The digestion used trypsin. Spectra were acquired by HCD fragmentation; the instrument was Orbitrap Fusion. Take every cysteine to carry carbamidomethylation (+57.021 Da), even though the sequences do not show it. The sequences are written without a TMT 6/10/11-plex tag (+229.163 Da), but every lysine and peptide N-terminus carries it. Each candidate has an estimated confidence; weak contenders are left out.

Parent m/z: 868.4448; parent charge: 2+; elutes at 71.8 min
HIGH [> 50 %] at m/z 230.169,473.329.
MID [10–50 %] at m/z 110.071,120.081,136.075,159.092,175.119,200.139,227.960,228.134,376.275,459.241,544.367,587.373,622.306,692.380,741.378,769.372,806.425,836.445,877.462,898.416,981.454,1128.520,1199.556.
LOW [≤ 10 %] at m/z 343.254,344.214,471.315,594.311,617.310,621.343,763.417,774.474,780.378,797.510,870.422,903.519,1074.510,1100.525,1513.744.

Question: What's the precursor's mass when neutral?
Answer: (m/z − 1.00728) × 2 = 1734.875 Da.

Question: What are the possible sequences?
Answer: NDYFEM(+15.99)FAPK
Assignment confidence: high

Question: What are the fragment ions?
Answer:
m/z 473.329: y2
m/z 230.169: whole tag
m/z 459.241: b2
m/z 836.445: precursor-CH4SO++
m/z 898.416: b5
m/z 136.075: immonium Y
m/z 376.275: y1
m/z 622.306: b3
m/z 769.372: b4
m/z 981.454: b6-CH4SO
m/z 544.367: y3
m/z 1199.556: b8-CH4SO
m/z 1128.520: b7-CH4SO
m/z 741.378: a4
m/z 120.081: immonium F
m/z 870.422: a5
m/z 774.474: y5-CH4SO
m/z 344.214: b1
m/z 594.311: a3
m/z 903.519: y6-CH4SO

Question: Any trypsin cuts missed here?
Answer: No, none.

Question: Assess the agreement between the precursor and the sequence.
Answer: Computed m/z 868.4419, giving +3.3 ppm error.

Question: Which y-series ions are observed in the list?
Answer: y1, y2 and y3.